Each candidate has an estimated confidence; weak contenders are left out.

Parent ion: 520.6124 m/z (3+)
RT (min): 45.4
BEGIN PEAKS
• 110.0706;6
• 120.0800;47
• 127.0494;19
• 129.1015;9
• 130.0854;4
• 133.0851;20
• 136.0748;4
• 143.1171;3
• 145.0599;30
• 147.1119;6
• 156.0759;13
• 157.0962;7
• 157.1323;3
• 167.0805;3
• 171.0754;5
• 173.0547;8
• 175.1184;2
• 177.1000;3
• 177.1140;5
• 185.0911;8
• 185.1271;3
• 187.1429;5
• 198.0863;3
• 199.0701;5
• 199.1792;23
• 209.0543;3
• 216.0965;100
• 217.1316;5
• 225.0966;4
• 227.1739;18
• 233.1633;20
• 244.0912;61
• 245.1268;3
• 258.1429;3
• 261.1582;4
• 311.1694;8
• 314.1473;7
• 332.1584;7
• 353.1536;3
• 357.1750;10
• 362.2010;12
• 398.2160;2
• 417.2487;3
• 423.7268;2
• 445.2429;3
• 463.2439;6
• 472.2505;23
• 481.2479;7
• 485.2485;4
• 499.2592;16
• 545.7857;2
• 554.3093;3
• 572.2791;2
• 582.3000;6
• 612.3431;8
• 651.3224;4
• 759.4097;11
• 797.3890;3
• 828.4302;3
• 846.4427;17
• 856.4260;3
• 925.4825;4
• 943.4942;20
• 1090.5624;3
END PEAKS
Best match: (cam)-DAILFPSFIHSQK
Confidence: weak
Lower-ranked matches: (cam)-DALLFPSFIHSQK [weak]
Leucine and isoleucine cannot be told apart here.
Observed mass: 1558.815 Da
Annotated peaks for the first candidate:
- imm H, 110.0706
- imm F, 120.0800
- y1-H2O, 129.1015
- y1-NH3, 130.0854
- a1, 145.0599
- y1, 147.1119
- int. PS-CO, 157.0962
- int. AI-CO, 157.1323
- int. PS-H2O, 167.0805
- b1, 173.0547
- int. PS, 185.0911
- int. AI, 185.1271
- int. IL-CO, 199.1792
- a2, 216.0965
- int. FP-CO, 217.1316
- int. HS, 225.0966
- int. IL, 227.1739
- int. LF-CO, 233.1633
- b2, 244.0912
- int. FP, 245.1268
- y2-NH3, 258.1429
- int. LF, 261.1582
- int. FPS-H2O, 314.1473
- int. FPS, 332.1584
- int. HSQ, 353.1536
- b3, 357.1750
- y3, 362.2010
- int. FIH, 398.2160
- y7 2+, 423.7268
- int. LFPS, 445.2429
- y8-H2O 2+, 463.2439
- y8 2+, 472.2505
- y4-H2O, 481.2479
- int. SFIH, 485.2485
- y4, 499.2592
- y9 2+, 545.7857
- int. PSFIH, 582.3000
- y5, 612.3431
- y6, 759.4097
- y7-H2O, 828.4302
- y7, 846.4427
- y8-H2O, 925.4825
- y8, 943.4942
- y9, 1090.5624

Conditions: Sample details: genotype: wild type. The digestion used trypsin. The spectra were recorded with HCD fragmentation.